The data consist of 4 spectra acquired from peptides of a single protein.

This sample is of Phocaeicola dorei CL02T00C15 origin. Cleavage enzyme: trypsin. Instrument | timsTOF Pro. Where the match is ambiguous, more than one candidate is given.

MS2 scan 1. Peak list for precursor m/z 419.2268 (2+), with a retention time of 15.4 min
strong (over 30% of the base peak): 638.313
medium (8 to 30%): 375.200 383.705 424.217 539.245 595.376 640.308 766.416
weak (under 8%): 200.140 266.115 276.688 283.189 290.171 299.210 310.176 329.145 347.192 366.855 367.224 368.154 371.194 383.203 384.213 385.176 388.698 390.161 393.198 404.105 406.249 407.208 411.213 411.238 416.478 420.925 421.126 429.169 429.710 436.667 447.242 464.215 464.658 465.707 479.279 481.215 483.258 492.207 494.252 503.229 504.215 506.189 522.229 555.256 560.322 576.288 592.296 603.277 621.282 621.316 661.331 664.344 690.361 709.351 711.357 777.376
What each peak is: 310.176 [y2+], 424.217 [y3+], 539.245 [y4+], 638.313 [y5+], 766.416 [y6+], 383.705 [y6++], 200.140 [b2+], 299.210 [b3+], 522.229 [y4-NH3+], 621.282 [y5-NH3+], 375.200 [y6-NH3++], 329.145 [int(VDN)], 492.207 [int(VDNY)]
Candidate peptides:
1. AKVDNYK (prob. 0.98)

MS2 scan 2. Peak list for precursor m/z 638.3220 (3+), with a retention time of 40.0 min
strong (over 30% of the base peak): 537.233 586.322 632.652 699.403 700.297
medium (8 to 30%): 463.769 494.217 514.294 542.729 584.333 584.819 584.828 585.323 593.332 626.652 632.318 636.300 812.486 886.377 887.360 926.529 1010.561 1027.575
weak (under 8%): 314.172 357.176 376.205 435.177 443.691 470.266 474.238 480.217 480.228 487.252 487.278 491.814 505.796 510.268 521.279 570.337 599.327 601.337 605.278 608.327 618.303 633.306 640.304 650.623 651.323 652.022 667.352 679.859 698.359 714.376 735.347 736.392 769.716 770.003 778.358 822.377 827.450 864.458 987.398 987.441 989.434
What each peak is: 480.217 [y4+], 537.233 [y5+], 700.297 [y6+], 886.377 [y7+], 443.691 [y7++], 494.217 [y8++], 487.252 [b4+], 586.322 [b5+], 699.403 [b6+], 812.486 [b7+], 926.529 [b8+], 463.769 [b8++], 1027.575 [b9+], 514.294 [b9++], 636.300 [y6-CH4SO+], 822.377 [y7-CH4SO+], 435.177 [y7-NH3++], 542.729 [y9-NH3++], 1010.561 [b9-NH3+], 679.859 [b11-H2O++], 632.318 [prec-H2O+++], 632.652 [prec-NH3+++], 357.176 [int(EQV)]
Candidate peptides:
1. TKEQVILNTWYGGEM[+15.9949]K (prob. 0.99)

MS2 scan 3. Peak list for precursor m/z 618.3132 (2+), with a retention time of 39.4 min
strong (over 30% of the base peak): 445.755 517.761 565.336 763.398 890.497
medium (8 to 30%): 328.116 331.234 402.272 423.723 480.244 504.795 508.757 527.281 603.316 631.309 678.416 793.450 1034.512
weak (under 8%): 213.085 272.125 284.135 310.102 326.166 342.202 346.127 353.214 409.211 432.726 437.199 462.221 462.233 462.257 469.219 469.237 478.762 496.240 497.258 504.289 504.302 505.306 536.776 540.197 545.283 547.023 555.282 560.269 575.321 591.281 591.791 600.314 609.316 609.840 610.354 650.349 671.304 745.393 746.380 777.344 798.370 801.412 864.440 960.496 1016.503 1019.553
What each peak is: 331.234 [y3+], 402.272 [y4+], 565.336 [y5+], 678.416 [y6+], 793.450 [y7+], 890.497 [y8+], 445.755 [y8++], 1019.553 [y9+], 346.127 [b3+], 545.283 [y10-NH3++], 328.116 [b3-H2O+], 540.197 [b5-H2O+], 609.316 [prec-H2O++], 560.269 [int(PDIYA)], 631.309 [int(PDIYAA)]
Candidate peptides:
1. ESEPDIYAAIK (prob. 0.99)

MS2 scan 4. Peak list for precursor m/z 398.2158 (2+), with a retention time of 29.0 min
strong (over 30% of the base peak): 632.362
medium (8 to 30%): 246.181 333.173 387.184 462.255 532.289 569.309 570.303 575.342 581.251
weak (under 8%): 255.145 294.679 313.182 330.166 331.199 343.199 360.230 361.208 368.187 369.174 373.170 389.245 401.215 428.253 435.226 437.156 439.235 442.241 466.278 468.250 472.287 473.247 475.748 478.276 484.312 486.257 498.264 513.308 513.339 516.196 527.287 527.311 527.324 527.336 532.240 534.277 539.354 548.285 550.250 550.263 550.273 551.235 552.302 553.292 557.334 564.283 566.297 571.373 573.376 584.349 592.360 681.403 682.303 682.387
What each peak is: 246.181 [y2+], 361.208 [y3+], 462.255 [y4+], 575.342 [y5+], 632.362 [y6+], 435.226 [b4+], 550.250 [b5+], 343.199 [y3-H2O+], 557.334 [y5-H2O+], 532.240 [b5-H2O+], 330.166 [int(ITD)], 387.184 [int(GITD)]
Candidate peptides:
1. YGITDVK (prob. 0.99)

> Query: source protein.
Phosphoenolpyruvate carboxykinase (ATP) (pckA, A0A5C6KYV7).

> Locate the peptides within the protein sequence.
YGITDVK (9-15), AKVDNYK (169-175), TKEQVILNTWYGGEMK (191-206), ESEPDIYAAIK (290-300).

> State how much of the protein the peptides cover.
Of 535 residues, they cover 41 (8%).